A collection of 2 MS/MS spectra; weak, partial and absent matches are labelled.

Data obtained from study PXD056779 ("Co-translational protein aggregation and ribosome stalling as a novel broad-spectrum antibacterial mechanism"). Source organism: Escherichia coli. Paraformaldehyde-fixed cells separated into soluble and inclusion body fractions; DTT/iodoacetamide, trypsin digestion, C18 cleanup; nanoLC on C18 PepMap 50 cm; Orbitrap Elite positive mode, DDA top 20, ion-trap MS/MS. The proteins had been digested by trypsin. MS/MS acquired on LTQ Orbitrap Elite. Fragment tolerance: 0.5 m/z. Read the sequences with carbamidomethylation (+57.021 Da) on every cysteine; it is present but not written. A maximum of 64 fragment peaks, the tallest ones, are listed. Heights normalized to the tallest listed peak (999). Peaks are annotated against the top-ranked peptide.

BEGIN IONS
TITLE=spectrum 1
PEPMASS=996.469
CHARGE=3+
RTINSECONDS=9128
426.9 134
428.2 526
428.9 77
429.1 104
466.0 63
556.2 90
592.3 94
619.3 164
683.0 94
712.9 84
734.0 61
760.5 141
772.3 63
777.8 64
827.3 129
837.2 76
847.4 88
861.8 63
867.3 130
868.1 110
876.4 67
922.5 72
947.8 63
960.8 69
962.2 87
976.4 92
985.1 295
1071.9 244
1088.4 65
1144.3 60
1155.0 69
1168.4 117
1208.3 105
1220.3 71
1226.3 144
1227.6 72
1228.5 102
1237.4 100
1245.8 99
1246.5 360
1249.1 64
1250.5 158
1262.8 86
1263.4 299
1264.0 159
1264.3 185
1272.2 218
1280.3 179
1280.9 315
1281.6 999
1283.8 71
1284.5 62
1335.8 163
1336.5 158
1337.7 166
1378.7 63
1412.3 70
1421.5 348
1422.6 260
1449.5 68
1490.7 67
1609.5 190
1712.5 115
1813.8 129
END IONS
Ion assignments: 428.2 [y4], 772.3 [y7], 827.3 [b16++], 867.3 [b8], 1168.4 [b11], 1263.4 [b12-H2O], 1280.9 [b24++], 1281.6 [b12], 1335.8 [y12], 1412.3 [b27-H2O++], 1421.5 [b27++], 1449.5 [b14-H2O]
Proposed peptide: GANFDKYAGQ(deam)DIVSNASCTTNCLAPLAK, 45%; alternatively GAN(deam)FDKYAGQDIVSNASCTTNCLAPLAK, 30%

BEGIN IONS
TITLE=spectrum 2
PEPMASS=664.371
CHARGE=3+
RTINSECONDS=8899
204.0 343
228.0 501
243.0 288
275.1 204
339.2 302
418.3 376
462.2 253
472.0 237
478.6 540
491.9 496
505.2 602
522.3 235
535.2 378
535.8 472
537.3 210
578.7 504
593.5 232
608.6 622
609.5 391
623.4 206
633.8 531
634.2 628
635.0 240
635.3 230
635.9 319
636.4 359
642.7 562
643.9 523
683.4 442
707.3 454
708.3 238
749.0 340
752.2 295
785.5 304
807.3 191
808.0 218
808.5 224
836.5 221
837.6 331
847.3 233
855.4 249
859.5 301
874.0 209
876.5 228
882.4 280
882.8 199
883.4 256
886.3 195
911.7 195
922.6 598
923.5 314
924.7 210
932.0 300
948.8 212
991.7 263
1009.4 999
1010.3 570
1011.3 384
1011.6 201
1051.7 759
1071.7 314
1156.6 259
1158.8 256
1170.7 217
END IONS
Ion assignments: 204.0 [y2], 228.0 [b2], 275.1 [y3], 418.3 [b8++], 462.2 [y10++], 491.9 [b9++], 505.2 [y11++], 535.2 [y5], 578.7 [y12++], 642.7 [y13++], 707.3 [b7], 708.3 [b7 isotope], 749.0 [y15++], 807.3 [y9], 847.3 [y17++], 882.4 [y18++], 1009.4 [y11], 1010.3 [y11 isotope], 1156.6 [y12 or a11]
Proposed peptide: VKAPVIVQFSN(deam)GGASFIAGK, 90%
PTMs: deamidation on N11
Calculated monoisotopic mass: 1990.0888 Da
Protein match: Fructose-bisphosphate aldolase class 2 (fbaA, P0AB72)